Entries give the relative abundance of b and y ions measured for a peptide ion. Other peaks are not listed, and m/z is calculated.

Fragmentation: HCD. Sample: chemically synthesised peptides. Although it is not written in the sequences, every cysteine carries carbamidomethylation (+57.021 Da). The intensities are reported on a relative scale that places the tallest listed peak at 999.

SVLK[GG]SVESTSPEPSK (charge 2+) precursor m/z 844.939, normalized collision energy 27
187.108 [170] b2
300.192 [100] b3
331.198 [430] y3
542.330 [260] b4
557.293 [260] y5
644.325 [150] y6
695.346 [430] y12++
745.373 [150] y7
751.888 [569] y13++
832.405 [270] y8
961.447 [430] y9
1060.516 [300] y10
1132.584 [100] b10
1147.548 [999] y11
1358.680 [120] b12
1389.686 [160] y12

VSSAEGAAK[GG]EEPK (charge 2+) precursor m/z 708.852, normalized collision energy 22
187.108 [100] b2
244.166 [549] y2
274.140 [40] b3
345.177 [120] b4
373.208 [150] y3
474.219 [340] b5
502.251 [220] y4
531.241 [70] b6
536.767 [70] y9++
572.286 [170] y10++
602.278 [150] b7
615.802 [929] y11++
635.799 [20] b12++
659.318 [559] y12++
673.315 [130] b8
744.389 [330] y5
815.426 [500] y6
886.463 [220] y7
915.453 [190] b9
943.484 [999] y8
1044.496 [120] b10
1072.527 [500] y9
1143.564 [160] y10
1173.538 [380] b11
1230.596 [130] y11

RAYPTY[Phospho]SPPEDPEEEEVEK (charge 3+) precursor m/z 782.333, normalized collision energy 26
147.113 [30] y1
391.209 [130] b3
416.673 [30] b6++
460.189 [40] b7++
494.727 [280] y8++
552.241 [70] y9++
557.242 [30] b9++
665.288 [90] y11++
713.815 [999] y12++
757.331 [80] y13++
762.352 [40] y6
832.339 [190] b6
891.394 [120] y7
919.371 [619] b7
988.447 [310] y8
1103.474 [130] y9
1232.516 [40] y10
1242.519 [40] b10
1329.569 [230] y11
1357.546 [120] b11

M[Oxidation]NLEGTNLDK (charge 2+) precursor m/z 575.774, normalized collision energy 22
147.113 [115] y1
262.086 [768] b2
262.140 [192] y2
375.170 [615] b3
375.224 [77] y3
489.267 [115] y4
504.212 [307] b4
590.314 [77] y5
647.336 [768] y6
776.378 [999] y7
889.463 [615] y8
1003.505 [115] y9
1004.435 [77] b9

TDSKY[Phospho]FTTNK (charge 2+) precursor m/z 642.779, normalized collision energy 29
147.113 [100] y1
217.082 [100] b2
261.156 [130] y2
304.114 [20] b3
362.203 [70] y3
432.209 [10] b4
463.251 [70] y4
491.226 [80] y7++
534.742 [999] y8++
592.255 [140] y9++
610.320 [60] y5
675.239 [70] b5
822.307 [70] b6
853.349 [190] y6
923.355 [80] b7
981.444 [50] y7
1024.402 [50] b8
1068.476 [80] y8
1138.445 [50] b9

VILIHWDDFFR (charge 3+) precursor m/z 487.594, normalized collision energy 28
175.119 [20] y1
213.160 [180] b2
322.187 [20] y2
326.244 [20] b3
469.256 [70] y3
511.728 [959] y7++
568.270 [240] y8++
584.283 [50] y4
624.812 [999] y9++
681.354 [390] y10++
699.310 [130] y5
885.389 [320] y6
1022.448 [140] y7
1135.532 [10] y8

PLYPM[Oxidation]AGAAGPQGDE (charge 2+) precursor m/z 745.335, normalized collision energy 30
148.060 [999] y1
211.144 [609] b2
263.087 [230] y2
320.109 [170] y3
374.207 [360] b3
471.260 [70] b4
545.220 [769] y5
602.242 [669] y6
618.296 [150] b5
673.279 [200] y7
689.333 [170] b6
801.337 [80] y9
817.391 [390] b8
888.428 [500] b9
945.450 [470] b10
1170.561 [150] b12

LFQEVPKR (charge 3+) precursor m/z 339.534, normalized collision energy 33
175.119 [490] y1
200.637 [120] y3++
250.171 [40] y4++
261.160 [30] b2
303.214 [110] y2
378.722 [20] y6++
389.218 [20] b3
400.267 [999] y3
452.256 [20] y7++
499.335 [450] y4
628.378 [739] y5
756.436 [150] y6

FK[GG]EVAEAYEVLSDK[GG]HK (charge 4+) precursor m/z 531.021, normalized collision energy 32
147.113 [190] y1
263.658 [40] y3++
284.172 [140] y2
364.688 [140] y5++
390.214 [110] b2
409.706 [50] b6++
411.547 [70] y9+++
421.230 [370] y6++
435.226 [40] y10+++
470.764 [470] y7++
519.256 [270] b3
535.285 [569] y8++
616.817 [659] y9++
618.325 [470] b4
641.337 [240] y4
652.336 [559] y10++
689.362 [539] b5
716.857 [190] y11++
728.369 [999] y5
752.376 [100] y12++
818.404 [410] b6
841.453 [839] y6
889.441 [330] b7
940.521 [400] y7
1069.564 [200] y8